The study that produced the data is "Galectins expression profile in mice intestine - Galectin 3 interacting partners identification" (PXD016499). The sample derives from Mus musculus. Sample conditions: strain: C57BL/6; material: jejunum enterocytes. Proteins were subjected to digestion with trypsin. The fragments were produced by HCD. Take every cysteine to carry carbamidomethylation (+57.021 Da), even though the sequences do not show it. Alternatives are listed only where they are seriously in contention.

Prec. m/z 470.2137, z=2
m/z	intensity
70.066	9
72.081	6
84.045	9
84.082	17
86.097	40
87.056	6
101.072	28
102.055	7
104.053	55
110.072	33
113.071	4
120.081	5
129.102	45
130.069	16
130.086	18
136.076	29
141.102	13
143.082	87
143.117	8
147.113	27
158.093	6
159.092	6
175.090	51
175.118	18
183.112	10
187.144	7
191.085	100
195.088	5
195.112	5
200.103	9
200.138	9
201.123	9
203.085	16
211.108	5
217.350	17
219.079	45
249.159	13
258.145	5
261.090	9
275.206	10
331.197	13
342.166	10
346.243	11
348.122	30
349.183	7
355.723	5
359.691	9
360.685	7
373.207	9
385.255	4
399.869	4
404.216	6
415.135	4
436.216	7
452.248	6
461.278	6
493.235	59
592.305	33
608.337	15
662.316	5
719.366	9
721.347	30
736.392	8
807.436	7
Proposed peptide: SMEVGSSSR, probability 99%
Formula: C35H62N12O16S
Theoretical neutral mass: 938.4127 Da
Error: +0.1 ppm
Intensity explained: 37%
Bond coverage: 6 of 8
Source protein: Unconventional myosin-VIIb (Myo7b, Q99MZ6)
Location: 1809-1817
Fragment ions:
* 175.118 = y1
* 349.183 = y3
* 436.216 = y4
* 493.235 = y5
* 592.305 = y6
* 721.347 = y7
* 219.079 = b2
* 348.122 = b3
* 158.093 = y1-17
* 191.085 = a2
* 72.081 = immonium V
* 84.045 = immonium E-18
* 102.055 = immonium E
* 104.053 = immonium M